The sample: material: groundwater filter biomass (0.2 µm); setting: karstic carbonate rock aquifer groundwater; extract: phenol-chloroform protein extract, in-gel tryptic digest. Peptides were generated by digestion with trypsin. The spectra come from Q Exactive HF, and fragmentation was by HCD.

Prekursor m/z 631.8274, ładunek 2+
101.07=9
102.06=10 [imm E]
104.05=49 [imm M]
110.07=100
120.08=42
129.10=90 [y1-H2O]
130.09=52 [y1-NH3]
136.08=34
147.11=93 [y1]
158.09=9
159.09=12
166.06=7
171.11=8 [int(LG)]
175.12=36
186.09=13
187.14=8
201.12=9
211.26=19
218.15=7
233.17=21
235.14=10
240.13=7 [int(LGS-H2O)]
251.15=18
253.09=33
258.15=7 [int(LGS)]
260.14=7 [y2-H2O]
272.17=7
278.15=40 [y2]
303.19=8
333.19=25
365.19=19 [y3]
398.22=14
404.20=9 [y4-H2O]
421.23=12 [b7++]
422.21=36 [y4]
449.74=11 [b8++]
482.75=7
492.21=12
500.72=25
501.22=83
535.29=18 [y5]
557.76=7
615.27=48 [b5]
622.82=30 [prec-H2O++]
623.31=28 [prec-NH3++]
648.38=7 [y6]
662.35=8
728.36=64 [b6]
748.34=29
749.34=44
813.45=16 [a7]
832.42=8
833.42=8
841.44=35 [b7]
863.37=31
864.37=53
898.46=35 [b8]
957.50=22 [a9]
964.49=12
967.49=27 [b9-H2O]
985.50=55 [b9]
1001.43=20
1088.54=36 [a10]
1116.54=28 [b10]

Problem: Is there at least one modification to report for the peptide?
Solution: No, there is none to report.

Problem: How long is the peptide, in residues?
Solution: Number of residues: 11.

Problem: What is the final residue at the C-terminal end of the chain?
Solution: Lysine, K.

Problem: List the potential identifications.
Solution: REEAEILGSMK (firm)

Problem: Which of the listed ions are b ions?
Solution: b5, b6, b7, b8, b9 and b10.

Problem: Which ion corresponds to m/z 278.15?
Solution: That's y2 at m/z 278.15, in other words the last 2 residues (MK), charge 1+.

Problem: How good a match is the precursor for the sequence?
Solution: The calculated m/z equals 631.8241; accordingly, the error equals +5.2 ppm.